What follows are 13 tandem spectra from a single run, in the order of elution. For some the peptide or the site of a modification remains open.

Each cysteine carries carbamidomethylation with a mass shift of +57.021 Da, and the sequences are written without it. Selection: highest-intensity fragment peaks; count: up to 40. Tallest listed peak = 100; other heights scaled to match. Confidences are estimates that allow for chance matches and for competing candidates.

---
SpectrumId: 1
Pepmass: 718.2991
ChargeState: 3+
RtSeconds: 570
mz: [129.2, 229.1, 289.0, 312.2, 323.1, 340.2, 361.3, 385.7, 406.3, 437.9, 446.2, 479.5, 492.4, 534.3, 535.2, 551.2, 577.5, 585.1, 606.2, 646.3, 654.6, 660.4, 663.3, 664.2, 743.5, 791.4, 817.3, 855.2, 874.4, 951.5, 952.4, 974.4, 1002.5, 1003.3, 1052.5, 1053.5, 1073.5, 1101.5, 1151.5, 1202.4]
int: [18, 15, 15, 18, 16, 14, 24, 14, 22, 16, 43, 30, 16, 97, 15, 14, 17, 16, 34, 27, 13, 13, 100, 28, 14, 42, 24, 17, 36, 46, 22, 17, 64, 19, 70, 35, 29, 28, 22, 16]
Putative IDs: {"RCECGPGGQVTCQEGAACR": "99%"}
Error: +4.1 ppm; Explained intensity: 68%
Identified fragments:
129.2,a1
406.3,y3
437.9,b8(2+)
446.2,b3
534.3,y5
535.2,y5 iso1
551.2,b10(2+)
606.2,b4
646.3,b5-NH3 or y6-NH3
663.3,y6 or b5
791.4,y7
817.3,b7
874.4,b8 or b16(2+)
951.5,y8
952.4,y8 iso1
1002.5,b9
1052.5,y9
1053.5,y9 iso1
1101.5,b10
1151.5,y10

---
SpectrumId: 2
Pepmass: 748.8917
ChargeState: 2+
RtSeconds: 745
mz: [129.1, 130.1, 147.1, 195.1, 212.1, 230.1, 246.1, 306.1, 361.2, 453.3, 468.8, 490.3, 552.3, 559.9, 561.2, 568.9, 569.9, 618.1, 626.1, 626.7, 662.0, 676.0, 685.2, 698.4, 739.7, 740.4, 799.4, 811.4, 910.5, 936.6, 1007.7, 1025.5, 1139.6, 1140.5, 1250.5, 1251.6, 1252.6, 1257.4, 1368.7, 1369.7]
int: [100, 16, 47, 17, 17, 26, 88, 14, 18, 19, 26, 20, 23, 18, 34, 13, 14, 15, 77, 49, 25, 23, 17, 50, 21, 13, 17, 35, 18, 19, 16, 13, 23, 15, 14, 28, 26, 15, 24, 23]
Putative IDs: {"KTQNDVLHAEN[+0.9840]VK": "99%"}
Error: +3.9 ppm; Explained intensity: 75%
Identified fragments:
129.1,y1-H2O
147.1,y1
212.1,b2-H2O
230.1,b2
246.1,y2
361.2,y3
468.8,b8(2+)
490.3,y4
561.2,y5
568.9,b10(2+)
626.7,b11(2+)
676.0,b12(2+) or y12-H2O(2+)
685.2,y12(2+)
698.4,y6
739.7,parent-H2O(2+)
799.4,b7
811.4,y7
910.5,y8
936.6,b8
1007.7,b9
1025.5,y9
1139.6,y10
1140.5,y10 iso1
1250.5,y11-NH3
1251.6,b11
1252.6,b11 iso1
1368.7,y12
1369.7,y12 iso1

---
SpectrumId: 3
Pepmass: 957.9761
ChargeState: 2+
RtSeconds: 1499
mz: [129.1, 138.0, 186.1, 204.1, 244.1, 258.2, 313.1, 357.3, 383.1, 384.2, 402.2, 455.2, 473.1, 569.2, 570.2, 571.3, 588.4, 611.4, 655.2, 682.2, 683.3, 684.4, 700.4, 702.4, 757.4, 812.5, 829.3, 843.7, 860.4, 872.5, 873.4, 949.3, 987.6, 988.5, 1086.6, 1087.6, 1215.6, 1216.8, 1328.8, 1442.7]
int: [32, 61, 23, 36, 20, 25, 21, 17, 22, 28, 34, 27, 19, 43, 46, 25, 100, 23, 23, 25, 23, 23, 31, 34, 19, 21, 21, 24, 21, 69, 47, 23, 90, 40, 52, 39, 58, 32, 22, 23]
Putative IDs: {"TGAGDANIEVN[+0.9840]GLNPSKEK": "98%"}
Error: +2.4 ppm; Explained intensity: 77%
Identified fragments:
129.1,y1-H2O
258.2,y2-H2O
384.2,b5-H2O
402.2,b5
455.2,b6-H2O
473.1,b6
569.2,b7-H2O
570.2,b7-NH3
588.4,y5
682.2,b8-H2O
684.4,y6-H2O
700.4,b8
702.4,y6
757.4,y14(2+)
812.5,b9-NH3
829.3,b9
843.7,y16(2+)
872.5,y8
873.4,y8 iso1
949.3,parent-H2O(2+)
987.6,y9
988.5,y9 iso1
1086.6,y10
1087.6,y10 iso1
1215.6,y11
1216.8,y11 iso1
1328.8,y12
1442.7,y13

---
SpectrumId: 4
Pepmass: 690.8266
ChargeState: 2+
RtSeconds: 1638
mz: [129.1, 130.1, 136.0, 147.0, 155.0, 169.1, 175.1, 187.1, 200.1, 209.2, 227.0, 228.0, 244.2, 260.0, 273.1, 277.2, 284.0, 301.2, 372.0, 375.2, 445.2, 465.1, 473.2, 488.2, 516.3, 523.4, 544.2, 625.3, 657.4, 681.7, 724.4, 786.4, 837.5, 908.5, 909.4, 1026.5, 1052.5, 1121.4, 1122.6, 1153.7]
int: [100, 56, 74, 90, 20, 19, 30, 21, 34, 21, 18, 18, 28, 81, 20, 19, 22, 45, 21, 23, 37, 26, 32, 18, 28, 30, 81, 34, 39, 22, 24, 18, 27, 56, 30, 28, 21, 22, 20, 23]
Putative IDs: {"GN[+0.9840]YHAIYADDLK": "90%"}
Error: +2.1 ppm; Explained intensity: 59%
Identified fragments:
129.1,y1-H2O
136.0,immonium Y
147.0,y1
155.0,b2-H2O
260.0,y2
375.2,y3
445.2,a4
473.2,b4
516.3,a5
523.4,y9(2+)
544.2,b5
657.4,b6
681.7,parent-H2O(2+)
724.4,y6
837.5,y7
908.5,y8
909.4,y8 iso1
1121.4,b10

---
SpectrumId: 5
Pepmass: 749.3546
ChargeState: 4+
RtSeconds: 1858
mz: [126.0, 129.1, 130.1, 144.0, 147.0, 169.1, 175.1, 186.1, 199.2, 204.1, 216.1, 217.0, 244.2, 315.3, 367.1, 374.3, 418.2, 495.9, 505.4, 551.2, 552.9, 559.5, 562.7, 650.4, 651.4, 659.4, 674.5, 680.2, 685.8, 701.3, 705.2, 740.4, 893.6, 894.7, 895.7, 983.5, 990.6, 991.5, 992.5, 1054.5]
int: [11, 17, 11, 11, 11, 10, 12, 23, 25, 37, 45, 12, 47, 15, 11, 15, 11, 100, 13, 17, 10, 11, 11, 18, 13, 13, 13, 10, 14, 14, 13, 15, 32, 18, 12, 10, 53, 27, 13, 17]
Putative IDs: {"SQEGTYYASHYISSSENVPPSASHVAPK with an M+1 precursor": "80%", "SQEGTYYASHYISSSEN[+0.9840]VPPSASHVAPK": "10%"}
A deamidated peptide is hard to tell from a heavier isotope of the unmodified one.
Identified fragments (first sequence):
147.0,y1
216.1,b2
244.2,y2
315.3,y3
495.9,y10(2+)
562.7,b10(2+)
893.6,y9
894.7,y9 iso1
990.6,y10
991.5,y10 iso1

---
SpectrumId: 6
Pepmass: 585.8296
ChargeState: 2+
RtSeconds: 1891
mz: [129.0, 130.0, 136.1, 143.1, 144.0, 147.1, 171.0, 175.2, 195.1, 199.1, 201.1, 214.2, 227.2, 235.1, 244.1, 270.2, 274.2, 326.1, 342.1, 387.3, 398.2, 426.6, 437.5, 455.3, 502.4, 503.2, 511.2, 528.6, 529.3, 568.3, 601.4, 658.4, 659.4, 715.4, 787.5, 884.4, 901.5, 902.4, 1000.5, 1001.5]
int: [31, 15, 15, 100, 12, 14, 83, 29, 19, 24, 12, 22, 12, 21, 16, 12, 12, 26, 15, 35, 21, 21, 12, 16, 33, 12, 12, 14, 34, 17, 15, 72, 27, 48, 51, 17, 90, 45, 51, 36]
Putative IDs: {"AVVNEGVN[+0.9840]IVR": "99%"}
Error: +3.6 ppm; Explained intensity: 62%
Identified fragments:
143.1,a2
171.0,b2
175.2,y1
270.2,b3
274.2,y2
387.3,y3
502.4,y4
503.2,y4 iso1
601.4,y5
658.4,y6
659.4,y6 iso1
787.5,y7
884.4,y8-NH3
901.5,y8
902.4,y8 iso1
1000.5,y9
1001.5,y9 iso1

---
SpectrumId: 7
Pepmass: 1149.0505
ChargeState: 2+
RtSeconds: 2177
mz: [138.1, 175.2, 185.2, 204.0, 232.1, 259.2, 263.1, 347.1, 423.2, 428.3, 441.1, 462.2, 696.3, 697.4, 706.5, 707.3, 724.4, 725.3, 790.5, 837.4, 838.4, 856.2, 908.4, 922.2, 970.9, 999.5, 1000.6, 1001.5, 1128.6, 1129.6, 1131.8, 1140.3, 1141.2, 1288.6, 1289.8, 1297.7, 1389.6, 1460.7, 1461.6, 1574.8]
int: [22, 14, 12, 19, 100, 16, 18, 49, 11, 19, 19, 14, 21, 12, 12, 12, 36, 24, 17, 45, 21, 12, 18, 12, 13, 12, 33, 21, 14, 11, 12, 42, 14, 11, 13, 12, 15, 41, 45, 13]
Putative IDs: {"EEVTQHIATCQPLSGALDN[+0.9840]GR": "99%"}
Error: +4.8 ppm; Explained intensity: 74%
Identified fragments:
175.2,y1
232.1,y2
259.2,b2
347.1,y3
441.1,b4-H2O
462.2,y4
696.3,a6
706.5,b6-H2O
707.3,b6-NH3
724.4,b6
790.5,y8
837.4,b7
838.4,b7 iso1
856.2,y16(2+)
908.4,b8
1000.6,y10
1001.5,y10 iso1
1128.6,y11
1129.6,y11 iso1
1140.3,parent-H2O(2+)
1288.6,y12
1297.7,b11
1389.6,y13
1460.7,y14
1461.6,y14 iso1

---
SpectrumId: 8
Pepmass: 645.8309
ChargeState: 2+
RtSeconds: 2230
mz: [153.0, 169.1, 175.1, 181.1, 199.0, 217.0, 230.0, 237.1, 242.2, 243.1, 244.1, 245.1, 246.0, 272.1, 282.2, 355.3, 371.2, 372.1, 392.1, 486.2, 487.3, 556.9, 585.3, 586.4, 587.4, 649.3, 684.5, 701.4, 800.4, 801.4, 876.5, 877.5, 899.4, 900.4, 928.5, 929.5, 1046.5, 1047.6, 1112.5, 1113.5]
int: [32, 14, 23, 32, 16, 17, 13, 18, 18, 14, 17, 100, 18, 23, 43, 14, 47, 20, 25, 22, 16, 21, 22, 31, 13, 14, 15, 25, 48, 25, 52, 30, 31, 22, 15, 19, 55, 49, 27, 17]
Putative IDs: {"PM[+15.9949]FVVNTN[+0.9840]VPR": "95%"}
Error: +2.7 ppm; Explained intensity: 43%
Identified fragments:
175.1,y1
217.0,a2
245.1,b2
272.1,y2
371.2,y3
392.1,b3
486.2,y4
701.4,y6
800.4,y7
801.4,y7 iso1
899.4,y8
900.4,y8 iso1
1046.5,y9

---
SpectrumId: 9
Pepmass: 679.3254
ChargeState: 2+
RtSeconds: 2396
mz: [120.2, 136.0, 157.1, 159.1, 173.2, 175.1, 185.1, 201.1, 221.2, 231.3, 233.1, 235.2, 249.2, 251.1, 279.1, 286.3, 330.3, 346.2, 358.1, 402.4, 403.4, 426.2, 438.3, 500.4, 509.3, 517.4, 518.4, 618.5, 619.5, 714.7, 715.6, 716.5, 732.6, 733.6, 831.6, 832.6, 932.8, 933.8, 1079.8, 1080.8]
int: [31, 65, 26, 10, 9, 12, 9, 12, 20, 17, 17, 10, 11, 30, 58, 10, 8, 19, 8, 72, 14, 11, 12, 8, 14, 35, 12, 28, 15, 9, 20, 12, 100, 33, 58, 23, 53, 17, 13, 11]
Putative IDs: {"YDFTVNTN[+0.9840]GGLR": "85%", "none of these": "15%"}
Error: +3.9 ppm; Explained intensity: 70%
Identified fragments:
120.2,immonium F
175.1,y1
251.1,a2
279.1,b2
402.4,y4
403.4,y4 iso1
426.2,b3
500.4,y5-NH3
509.3,b4-H2O
517.4,y5
518.4,y5 iso1
618.5,y6
715.6,y7-NH3
716.5,y7-NH3 iso1
732.6,y7
733.6,y7 iso1
831.6,y8
832.6,y8 iso1
932.8,y9
933.8,y9 iso1
1079.8,y10
1080.8,y10 iso1

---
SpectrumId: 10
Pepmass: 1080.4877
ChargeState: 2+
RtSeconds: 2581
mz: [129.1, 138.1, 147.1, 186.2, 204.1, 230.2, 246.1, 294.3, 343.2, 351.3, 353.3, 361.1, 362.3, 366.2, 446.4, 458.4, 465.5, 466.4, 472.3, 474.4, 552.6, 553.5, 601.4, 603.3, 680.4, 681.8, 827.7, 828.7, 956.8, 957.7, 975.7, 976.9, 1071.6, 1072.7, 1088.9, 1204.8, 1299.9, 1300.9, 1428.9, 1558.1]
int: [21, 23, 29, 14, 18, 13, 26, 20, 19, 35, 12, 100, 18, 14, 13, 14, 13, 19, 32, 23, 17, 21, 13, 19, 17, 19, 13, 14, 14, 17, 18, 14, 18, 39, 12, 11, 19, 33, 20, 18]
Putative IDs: {"MNDLEEKDIDEFQSNGFK with an M+1 precursor": "95%"}
Explained intensity: 54%
Identified fragments:
129.1,y1-H2O
147.1,y1
246.1,b2
294.3,y2
343.2,b3-H2O
351.3,y3
361.1,b3
362.3,b3 iso1
446.4,a4
465.5,y4
474.4,b4
552.6,y5
603.3,b5
680.4,y6
827.7,y7
956.8,y8
957.7,y16(2+) or b8-H2O
975.7,b8
1299.9,y11

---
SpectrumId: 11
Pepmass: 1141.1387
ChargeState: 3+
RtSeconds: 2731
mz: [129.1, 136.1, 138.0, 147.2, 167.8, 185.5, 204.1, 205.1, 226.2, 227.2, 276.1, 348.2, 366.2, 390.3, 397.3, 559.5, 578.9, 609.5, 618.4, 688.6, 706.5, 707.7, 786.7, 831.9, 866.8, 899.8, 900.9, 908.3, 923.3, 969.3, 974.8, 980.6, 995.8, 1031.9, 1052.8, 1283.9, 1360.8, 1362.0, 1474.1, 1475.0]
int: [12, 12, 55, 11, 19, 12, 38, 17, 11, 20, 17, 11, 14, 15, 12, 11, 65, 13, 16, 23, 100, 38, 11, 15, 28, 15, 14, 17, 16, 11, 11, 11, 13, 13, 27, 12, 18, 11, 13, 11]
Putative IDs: {"GFPCRPALGECDLPEYCDGSSGECPPDSYK with an M+1 precursor": "90%"}
Explained intensity: 50%
Identified fragments:
136.1,immonium Y
147.2,y1
397.3,y3
609.5,y5
618.4,b5
688.6,y6-H2O
706.5,y6
707.7,y6 iso1
786.7,b7
866.8,y7
899.8,b8
923.3,b16-H2O(2+)
974.8,y17(2+)
995.8,y8
1052.8,y9
1283.9,y12
1360.8,b12
1474.1,b13
1475.0,b13 iso1

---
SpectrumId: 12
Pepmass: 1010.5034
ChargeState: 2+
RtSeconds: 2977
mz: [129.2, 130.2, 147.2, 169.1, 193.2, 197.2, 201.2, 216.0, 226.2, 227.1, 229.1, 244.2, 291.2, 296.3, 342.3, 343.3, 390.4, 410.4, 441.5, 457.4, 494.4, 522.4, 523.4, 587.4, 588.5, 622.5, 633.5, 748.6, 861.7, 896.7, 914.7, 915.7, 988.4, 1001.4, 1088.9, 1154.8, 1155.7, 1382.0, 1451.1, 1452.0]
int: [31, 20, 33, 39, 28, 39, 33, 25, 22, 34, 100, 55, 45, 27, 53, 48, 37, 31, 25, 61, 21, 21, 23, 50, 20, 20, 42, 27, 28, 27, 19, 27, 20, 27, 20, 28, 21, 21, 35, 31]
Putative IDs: {"VELN[+0.9840]ISCDNLLDKDVGSK": "95%"}
Error: +4.6 ppm; Explained intensity: 51%
Identified fragments:
129.2,y1-H2O
147.2,y1
201.2,a2
229.1,b2
291.2,y3
342.3,b3
390.4,y4
457.4,b4
633.5,y6
748.6,y7
861.7,y8
896.7,y16(2+)
914.7,b8-H2O
915.7,b8-NH3
1001.4,parent-H2O(2+)
1088.9,y10
1451.1,y13
1452.0,y13 iso1

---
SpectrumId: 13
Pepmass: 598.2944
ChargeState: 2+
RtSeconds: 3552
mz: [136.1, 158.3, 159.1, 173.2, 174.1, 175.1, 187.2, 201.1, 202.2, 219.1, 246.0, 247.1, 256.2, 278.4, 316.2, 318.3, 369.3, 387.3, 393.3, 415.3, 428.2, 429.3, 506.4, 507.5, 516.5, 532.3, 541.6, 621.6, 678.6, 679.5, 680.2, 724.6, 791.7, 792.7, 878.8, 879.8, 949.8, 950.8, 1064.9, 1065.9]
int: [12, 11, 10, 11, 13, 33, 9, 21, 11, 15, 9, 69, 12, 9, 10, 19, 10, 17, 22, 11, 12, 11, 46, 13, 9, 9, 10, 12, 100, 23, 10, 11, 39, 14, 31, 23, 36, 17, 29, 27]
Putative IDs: {"MDASLGN[+0.9840]LFAR": "98%"}
Error: +3.3 ppm; Explained intensity: 65%
Identified fragments:
158.3,y1-NH3
175.1,y1
247.1,b2
318.3,b3
387.3,b4-H2O
393.3,y3
506.4,y4
507.5,y4 iso1
621.6,y5
678.6,y6
679.5,y6 iso1
791.7,y7
792.7,y7 iso1
878.8,y8
949.8,y9
950.8,y9 iso1
1064.9,y10

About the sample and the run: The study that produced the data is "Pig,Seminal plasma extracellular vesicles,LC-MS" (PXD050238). Sample from Sus scrofa domesticus. Proteomics of seminal plasma extracellular vesicles from boars with extremely high or low sperm motility, to find protein biomarkers related to sperm motility. Twelve boars were studied, six per motility group. The sample: strain: Yorkshire; material: seminal plasma extracellular vesicles; extract: ultracentrifugation-isolated vesicles, urea lysis, FASP trypsin digest. The digest was prepared with trypsin. The fragmentation method was HCD, and the measurements were made on Orbitrap Fusion. Fragments were measured at unit resolution, so match them within 0.5 m/z.